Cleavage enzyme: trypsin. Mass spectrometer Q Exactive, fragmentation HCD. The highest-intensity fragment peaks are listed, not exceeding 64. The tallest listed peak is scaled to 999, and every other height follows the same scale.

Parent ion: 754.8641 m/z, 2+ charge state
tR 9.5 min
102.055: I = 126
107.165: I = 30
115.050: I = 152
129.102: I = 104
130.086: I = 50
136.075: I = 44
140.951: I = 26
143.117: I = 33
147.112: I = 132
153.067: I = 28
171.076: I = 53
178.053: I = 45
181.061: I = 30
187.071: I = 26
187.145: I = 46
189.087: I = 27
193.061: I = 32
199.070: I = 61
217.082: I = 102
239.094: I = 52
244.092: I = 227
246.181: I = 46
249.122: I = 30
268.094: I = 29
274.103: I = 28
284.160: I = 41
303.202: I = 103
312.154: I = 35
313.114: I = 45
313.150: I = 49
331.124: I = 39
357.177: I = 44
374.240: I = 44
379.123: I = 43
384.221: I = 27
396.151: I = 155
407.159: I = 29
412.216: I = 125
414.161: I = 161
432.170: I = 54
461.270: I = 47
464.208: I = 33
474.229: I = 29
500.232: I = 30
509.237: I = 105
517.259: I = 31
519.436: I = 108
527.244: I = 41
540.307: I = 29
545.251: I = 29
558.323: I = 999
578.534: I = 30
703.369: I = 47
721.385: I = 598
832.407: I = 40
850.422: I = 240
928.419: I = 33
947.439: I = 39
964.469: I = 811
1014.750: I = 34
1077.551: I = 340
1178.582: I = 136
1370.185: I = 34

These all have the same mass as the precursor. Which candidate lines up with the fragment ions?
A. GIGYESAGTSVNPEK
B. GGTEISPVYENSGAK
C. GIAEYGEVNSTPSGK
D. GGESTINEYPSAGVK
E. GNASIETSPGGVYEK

D, GGESTINEYPSAGVK.

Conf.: near certain, 99%
Peak identities: 558.323 = y_6 | 964.469 = y_9 | 721.385 = y_7 | 1077.551 = y_10 | 850.422 = y_8 | 244.092 = b_3 | 414.161 = b_5-H2O | 115.050 = b_2 | 147.112 = y_1 | 102.055 = immonium E | 412.216 = int(PSAGV) | 129.102 = y_1-H2O | 303.202 = y_3 | 217.082 = int(ES) | 199.070 = int(ES-H2O) | 432.170 = b_5 | 171.076 = int(ST-H2O) | 130.086 = y_1-NH3 | 313.150 = int(PSAG) | 703.369 = y_7-H2O | 461.270 = y_5 | 246.181 = y_2 | 313.114 = b_4-H2O | 136.075 = immonium Y | 374.240 = y_4 | 357.177 = int(INE) | 527.244 = b_6-H2O | 832.407 = y_8-H2O | 331.124 = b_4 | 947.439 = y_9-NH3 | 517.259 = a_6 | 540.307 = y_6-H2O | 474.229 = y_9-NH3²⁺ | 545.251 = b_6 | 274.103 = int(GES) | 189.087 = int(ST) | 187.071 = int(GE)